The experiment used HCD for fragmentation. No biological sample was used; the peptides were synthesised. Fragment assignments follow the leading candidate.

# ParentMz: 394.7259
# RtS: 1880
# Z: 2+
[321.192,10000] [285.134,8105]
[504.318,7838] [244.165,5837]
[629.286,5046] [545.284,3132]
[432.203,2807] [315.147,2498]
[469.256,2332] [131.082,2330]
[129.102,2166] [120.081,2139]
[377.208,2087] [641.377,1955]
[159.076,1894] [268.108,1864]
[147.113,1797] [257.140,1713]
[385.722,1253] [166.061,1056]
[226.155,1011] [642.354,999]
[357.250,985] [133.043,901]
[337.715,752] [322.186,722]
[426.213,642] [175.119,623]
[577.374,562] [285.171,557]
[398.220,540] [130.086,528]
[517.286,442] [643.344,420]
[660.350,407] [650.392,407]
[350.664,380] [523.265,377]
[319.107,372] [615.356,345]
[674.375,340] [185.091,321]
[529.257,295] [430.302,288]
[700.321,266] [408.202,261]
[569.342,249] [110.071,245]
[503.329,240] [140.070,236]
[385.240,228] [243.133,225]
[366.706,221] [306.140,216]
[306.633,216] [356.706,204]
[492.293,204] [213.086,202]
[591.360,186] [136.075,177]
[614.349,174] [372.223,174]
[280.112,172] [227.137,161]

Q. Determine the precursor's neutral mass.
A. Computed: 787.437 Da. Method: (m/z − 1.00728) × 2.

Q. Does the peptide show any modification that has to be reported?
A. No modifications to list.

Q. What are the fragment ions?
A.
110.07	imm. H
120.08	imm. F
129.10	y1-H2O
130.09	y1-NH3
147.11	y1
226.16	y2-H2O
227.14	y2-NH3
244.17	y2
257.14	a2
285.13	b2
321.19	y5 2+
357.25	y3
385.72	prec-H2O 2+
398.22	int. HFL
432.20	b3
504.32	y4
545.28	b4
641.38	y5

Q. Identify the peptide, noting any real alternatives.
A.
- FHFLPK, probability 0.98

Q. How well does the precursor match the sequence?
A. The computed m/z is 394.7263; the error is therefore -1.1 ppm.

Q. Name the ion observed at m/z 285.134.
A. At m/z 285.134: b2, corresponding to the first 2 residues (FH), charge 1+.

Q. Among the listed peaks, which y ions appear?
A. y1, y2, y3, y4 and y5.

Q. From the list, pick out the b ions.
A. b2, b3 and b4.